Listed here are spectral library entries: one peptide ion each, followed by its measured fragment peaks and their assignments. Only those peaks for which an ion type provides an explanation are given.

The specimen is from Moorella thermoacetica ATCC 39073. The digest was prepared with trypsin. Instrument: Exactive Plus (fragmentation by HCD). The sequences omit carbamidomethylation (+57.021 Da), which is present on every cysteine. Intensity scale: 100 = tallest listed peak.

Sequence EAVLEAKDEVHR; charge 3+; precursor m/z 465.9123
110.072 84 immonium H
173.092 38 a2
175.119 100 y1
312.178 30 y2
427.727 70 y7++
483.244 92 y8-H2O++
492.248 41 y8++
540.289 33 y4
548.791 92 y9++
655.315 81 y5
854.451 33 y7
ID confidence: almost certain

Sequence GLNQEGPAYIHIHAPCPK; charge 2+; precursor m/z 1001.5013
143.118 13 a2
171.112 12 b2
226.155 14 y2-H2O
243.108 29 NQ internal
244.165 49 y2
258.088 19 PC internal
285.155 16 b3
372.151 9 NQE internal
404.196 13 y3
413.212 8 b4
501.248 100 y4
525.229 9 b5-NH3
542.256 10 b5
572.283 42 y5
702.365 15 y12++
709.343 56 y6
730.875 33 y13++
795.398 11 y14++
822.425 25 y7
850.916 17 y15-NH3++
879.913 9 b16++
916.447 16 y16++
959.486 51 y8
992.493 15 p-H2O++
992.989 20 p-NH3++
1072.569 27 y9
1180.573 19 b11
1235.631 22 y10
1293.658 15 b12
1403.723 45 y12
1430.711 21 b13
1460.743 68 y13
1473.758 8 a14
1501.749 26 b14
1589.784 22 y14
ID confidence: almost certain

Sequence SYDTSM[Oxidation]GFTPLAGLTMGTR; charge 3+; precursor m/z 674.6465
143.118 13 GL-CO internal
171.113 15 GL internal
175.119 58 y1
183.149 59 PL-CO internal
211.144 34 PL internal
223.107 100 a2
251.102 22 b2
282.180 13 PLA internal
333.187 20 y3
366.129 14 b3
464.230 15 y4
565.276 41 y5
735.380 63 y7
806.418 63 y8
919.503 15 y9
1016.562 30 y10
ID confidence: almost certain

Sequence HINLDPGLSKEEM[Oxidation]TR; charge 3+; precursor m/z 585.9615
175.119 54 y1
223.155 88 a2
251.150 58 b2
347.181 14 b3-H2O
423.199 14 y3
550.292 65 y10-CH4SO++
582.290 100 y10++
593.304 66 b5
617.287 24 y5-CH4SO
681.285 29 y5
745.379 14 y6-CH4SO
747.378 28 b7
832.418 28 y7-CH4SO
896.413 27 y7
1099.580 17 y10-CH4SO
1163.570 14 y10
ID confidence: almost certain

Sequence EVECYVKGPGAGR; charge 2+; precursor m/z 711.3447
102.055 13 a1
133.043 15 immonium C(cam)
136.076 21 immonium Y
175.119 30 y1
186.123 15 KG internal
201.123 41 a2
211.106 12 b2-H2O
229.116 16 b2
235.144 19 YV-CO internal
263.137 11 YV internal
290.080 16 EC internal
340.148 12 b3-H2O
457.253 25 y5
500.176 11 b4-H2O
514.272 100 y6
532.768 24 y10++
597.290 21 y11++
642.366 72 y7
681.247 11 b5
702.339 43 p-H2O++
741.435 36 y8
904.498 25 y9
1064.534 22 y10
1193.576 18 y11
ID confidence: almost certain